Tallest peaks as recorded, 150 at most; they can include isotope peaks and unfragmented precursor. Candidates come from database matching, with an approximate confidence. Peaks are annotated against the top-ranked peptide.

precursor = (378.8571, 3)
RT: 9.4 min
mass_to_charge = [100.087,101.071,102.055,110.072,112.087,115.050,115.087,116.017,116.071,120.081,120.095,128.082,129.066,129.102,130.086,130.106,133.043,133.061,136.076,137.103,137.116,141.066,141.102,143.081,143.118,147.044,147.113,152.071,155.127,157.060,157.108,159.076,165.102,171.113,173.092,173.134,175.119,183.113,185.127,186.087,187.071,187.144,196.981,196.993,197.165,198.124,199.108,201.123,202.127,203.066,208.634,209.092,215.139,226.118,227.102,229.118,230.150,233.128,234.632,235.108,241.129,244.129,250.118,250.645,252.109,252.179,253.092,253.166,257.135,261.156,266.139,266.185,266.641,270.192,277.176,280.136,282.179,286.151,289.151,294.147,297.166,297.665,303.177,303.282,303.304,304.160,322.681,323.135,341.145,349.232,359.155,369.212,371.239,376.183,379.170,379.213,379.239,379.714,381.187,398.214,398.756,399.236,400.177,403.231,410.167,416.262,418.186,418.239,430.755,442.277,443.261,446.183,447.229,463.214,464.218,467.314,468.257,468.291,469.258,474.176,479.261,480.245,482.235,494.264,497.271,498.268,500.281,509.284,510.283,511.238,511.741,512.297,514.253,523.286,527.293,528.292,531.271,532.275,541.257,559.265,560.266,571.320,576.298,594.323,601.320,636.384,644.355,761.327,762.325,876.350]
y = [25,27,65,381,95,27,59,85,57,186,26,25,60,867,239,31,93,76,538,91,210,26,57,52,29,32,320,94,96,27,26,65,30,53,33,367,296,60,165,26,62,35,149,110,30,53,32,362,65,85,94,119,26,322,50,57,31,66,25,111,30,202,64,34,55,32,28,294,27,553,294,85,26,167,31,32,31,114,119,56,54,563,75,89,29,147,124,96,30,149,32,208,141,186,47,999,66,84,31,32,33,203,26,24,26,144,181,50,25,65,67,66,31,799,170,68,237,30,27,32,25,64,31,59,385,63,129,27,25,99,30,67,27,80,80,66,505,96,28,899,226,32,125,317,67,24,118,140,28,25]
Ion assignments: Imm-E = 102.055, Imm-R-NH3 = 112.087, y1-H2O = 129.102, y1-NH3 = 130.086, y1-H2O M+1 = 130.106, Imm-C(cam) = 133.043, y1 = 147.113, y2-NH3 = 244.129, b2-H2O = 252.179, b2-NH3 = 253.166, y2 = 261.156, b2 = 270.192, b4^2+ = 280.136, y3-NH3 = 359.155, a3 = 371.239, y3 = 376.183, b3 = 399.236, y4-NH3 = 446.183, y4 = 463.214, y4 M+1 = 464.218, y8^2+ = 511.238, y8^2+ M+1 = 511.741, a4 = 531.271, a4 M+1 = 532.275, b4-H2O = 541.257, b4 = 559.265, b4 M+1 = 560.266, y5 = 576.298
Peptide matches:
1. IREC[+57.0215]ISDNK [99%]
PTMs: carbamidomethylation on C4
Explained intensity: 35%
Species: Homo sapiens
Measured neutral mass: 1133.549 Da
Order taken from the database: none

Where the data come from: Origin (species): Homo sapiens. The peptides come from proteins digested with trypsin. MS2 fragmentation method: HCD.